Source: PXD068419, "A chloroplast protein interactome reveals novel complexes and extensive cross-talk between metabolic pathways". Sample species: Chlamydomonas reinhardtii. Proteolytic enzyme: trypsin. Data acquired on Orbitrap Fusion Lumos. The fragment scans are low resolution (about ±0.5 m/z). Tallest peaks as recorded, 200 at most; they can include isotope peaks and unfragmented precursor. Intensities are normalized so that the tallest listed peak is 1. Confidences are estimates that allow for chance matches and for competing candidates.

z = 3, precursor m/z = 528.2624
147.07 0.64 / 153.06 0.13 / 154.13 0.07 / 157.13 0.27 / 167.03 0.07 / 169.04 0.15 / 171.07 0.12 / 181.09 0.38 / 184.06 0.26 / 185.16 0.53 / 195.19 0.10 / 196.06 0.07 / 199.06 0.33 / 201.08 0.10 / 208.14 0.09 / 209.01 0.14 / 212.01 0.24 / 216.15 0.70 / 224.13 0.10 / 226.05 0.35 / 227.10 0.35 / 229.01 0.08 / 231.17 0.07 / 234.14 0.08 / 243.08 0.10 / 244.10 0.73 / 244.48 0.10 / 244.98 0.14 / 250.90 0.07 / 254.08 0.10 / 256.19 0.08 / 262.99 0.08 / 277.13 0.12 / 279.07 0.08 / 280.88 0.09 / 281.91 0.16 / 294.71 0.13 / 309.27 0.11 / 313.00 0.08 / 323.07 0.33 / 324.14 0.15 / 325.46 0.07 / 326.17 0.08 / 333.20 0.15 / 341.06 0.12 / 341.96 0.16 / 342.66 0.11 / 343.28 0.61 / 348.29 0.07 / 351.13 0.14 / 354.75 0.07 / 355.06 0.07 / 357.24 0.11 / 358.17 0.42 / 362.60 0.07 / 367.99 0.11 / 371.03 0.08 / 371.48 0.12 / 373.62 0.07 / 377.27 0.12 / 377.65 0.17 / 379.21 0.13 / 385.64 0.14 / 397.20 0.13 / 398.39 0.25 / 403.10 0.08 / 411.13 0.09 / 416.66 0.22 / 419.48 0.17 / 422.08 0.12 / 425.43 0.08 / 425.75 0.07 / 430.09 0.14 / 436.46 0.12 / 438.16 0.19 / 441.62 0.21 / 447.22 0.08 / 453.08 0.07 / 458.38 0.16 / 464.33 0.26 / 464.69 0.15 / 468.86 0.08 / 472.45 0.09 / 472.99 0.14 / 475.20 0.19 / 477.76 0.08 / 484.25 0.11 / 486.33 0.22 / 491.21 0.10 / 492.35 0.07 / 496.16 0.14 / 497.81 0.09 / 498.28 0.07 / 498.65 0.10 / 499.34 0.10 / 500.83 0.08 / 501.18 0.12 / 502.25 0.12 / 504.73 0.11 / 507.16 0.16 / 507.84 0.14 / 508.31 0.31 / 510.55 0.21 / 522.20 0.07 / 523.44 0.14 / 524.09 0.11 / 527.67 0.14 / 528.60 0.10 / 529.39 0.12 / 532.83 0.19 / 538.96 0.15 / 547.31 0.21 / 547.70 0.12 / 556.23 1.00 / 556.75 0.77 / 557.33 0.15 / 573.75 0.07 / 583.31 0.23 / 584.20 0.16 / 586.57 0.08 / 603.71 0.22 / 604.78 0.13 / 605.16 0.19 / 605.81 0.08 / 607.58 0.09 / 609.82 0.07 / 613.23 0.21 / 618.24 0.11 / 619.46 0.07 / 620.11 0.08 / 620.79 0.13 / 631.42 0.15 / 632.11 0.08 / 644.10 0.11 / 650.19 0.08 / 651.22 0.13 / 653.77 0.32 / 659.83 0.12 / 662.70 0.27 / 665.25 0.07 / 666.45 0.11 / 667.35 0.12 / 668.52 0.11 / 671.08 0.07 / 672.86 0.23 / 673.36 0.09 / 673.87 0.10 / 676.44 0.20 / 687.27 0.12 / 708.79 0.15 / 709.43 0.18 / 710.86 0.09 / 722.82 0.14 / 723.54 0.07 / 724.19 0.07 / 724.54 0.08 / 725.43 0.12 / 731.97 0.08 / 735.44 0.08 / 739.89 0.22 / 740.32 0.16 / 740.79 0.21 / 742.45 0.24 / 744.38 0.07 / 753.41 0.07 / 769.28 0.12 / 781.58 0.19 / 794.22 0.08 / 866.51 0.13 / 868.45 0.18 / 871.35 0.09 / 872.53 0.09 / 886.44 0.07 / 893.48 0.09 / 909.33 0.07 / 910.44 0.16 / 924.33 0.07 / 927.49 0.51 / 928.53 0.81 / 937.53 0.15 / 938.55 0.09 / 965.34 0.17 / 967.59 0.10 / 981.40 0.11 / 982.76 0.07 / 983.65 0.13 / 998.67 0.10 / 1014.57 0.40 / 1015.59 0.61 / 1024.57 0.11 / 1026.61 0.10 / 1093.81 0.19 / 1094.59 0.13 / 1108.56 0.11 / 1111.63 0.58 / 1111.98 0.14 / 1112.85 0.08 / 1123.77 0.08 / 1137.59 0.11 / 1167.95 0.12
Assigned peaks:
147.07: y1 +K
343.28: y3 +PV
742.45: y6 +GRW
927.49: y8 +GQ
464.33: y8^2
1014.57: y9 +S
507.84: y9^2
1111.63: y10 +P
556.23: y10^2
244.10: b2 +NE
358.17: b3 +N
357.24: b7^2
620.79: b11^2
227.10: b2-17
348.29: b7-18^2
216.15: a2
Proposed peptide: NENNPSGQGRWPVK (prob. 0.99)
Elemental formula: C67H103N23O22; Taxon: Chlamydomonas reinhardtii; Measured neutral mass: 1581.765 Da